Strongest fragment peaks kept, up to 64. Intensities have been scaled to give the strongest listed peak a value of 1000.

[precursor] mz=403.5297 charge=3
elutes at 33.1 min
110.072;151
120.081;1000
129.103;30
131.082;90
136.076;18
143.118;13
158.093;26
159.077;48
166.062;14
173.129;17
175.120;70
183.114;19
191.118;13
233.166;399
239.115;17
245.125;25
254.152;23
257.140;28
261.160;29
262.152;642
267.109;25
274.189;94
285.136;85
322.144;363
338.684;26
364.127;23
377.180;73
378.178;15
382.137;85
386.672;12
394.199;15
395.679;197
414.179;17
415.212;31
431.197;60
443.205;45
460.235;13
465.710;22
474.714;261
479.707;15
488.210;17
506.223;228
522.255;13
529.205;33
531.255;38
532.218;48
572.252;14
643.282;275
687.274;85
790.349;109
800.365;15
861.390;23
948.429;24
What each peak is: 120.08 F immonium | 262.15 y2 | 233.17 a2 | 322.14 y5²⁺ | 643.28 y5 | 474.71 y8²⁺ | 506.22 y4 | 395.68 y6²⁺ | 110.07 H immonium | 790.35 y6 | 131.08 int(SA-CO) | 285.14 int(FH) | 382.14 int(HED) | 377.18 y3 | 175.12 y1 | 431.20 y7²⁺ | 159.08 int(SA) | 443.21 int(SAFH) | 531.26 y9²⁺ | 529.21 int(FHED) | 261.16 b2 | 257.14 int(FH-CO) | 158.09 y1-NH3 | 245.13 y2-NH3 | 267.11 int(HE) | 948.43 y8 | 861.39 y7 | 364.13 int(HED-H2O) | 465.71 y8-H2O²⁺ | 414.18 int(FHE) | 239.12 int(HE-CO) | 488.21 y4-H2O | 522.26 y9-H2O²⁺ | 386.67 y6-H2O²⁺
First choice: FISAFHEDSR (very high, 99%)
Modified residues: none
Theoretical neutral mass: 1207.5622 Da
Mass error: +4.2 ppm
Share of listed intensity explained: 90%
Protein match: Tetratricopeptide repeat protein 4 (TTC4, O95801)
Taxon: Homo sapiens
Residues whose order the peaks leave open: none

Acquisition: The biological material was derived from Homo sapiens. Tandem mass spectra were obtained by HCD.